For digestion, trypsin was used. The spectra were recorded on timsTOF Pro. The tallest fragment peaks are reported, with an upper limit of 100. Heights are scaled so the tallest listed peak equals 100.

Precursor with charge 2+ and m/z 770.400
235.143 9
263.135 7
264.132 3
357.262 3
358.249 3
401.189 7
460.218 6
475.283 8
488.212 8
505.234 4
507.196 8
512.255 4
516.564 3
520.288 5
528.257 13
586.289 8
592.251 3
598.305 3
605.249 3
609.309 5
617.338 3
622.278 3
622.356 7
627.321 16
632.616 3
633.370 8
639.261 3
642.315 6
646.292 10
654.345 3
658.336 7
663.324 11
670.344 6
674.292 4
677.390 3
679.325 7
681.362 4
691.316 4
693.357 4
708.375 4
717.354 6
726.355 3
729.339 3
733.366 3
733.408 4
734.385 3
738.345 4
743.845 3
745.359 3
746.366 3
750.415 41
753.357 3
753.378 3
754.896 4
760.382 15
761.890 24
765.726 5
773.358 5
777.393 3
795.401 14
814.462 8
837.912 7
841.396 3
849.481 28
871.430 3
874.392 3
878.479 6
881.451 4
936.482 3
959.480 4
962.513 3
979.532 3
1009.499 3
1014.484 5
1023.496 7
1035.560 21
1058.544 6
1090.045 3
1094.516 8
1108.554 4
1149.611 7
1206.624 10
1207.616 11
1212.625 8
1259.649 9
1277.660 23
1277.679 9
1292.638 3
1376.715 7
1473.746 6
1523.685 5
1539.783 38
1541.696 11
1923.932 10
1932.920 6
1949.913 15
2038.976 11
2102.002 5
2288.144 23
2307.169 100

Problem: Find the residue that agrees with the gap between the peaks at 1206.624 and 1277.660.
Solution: The two peaks differ by 71.036; this matches alanine (A), residue mass 71.037.

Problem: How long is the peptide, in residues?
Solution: 14 residues long.

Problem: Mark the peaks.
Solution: 622.356: y6+, 750.415: y7+, 849.481: y8+, 1035.560: y9+, 1149.611: y10+, 1206.624: y11+, 1277.660: y12+, 1376.715: y13+, 263.135: b2+, 505.234: b5+, 691.316: b6+, 488.212: b5-NH3+, 674.292: b6-NH3+, 773.358: b7-NH3+, 235.143: a2+, 663.324: a6+, 761.890: parent-NH3++, 1539.783: parent+, 528.257: internal-NWVQ, 1207.616: y11+ M+1

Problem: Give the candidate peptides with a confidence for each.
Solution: YVAGNWVQAAGYLK
Chance of being right: 99%

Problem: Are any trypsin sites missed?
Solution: No site was missed.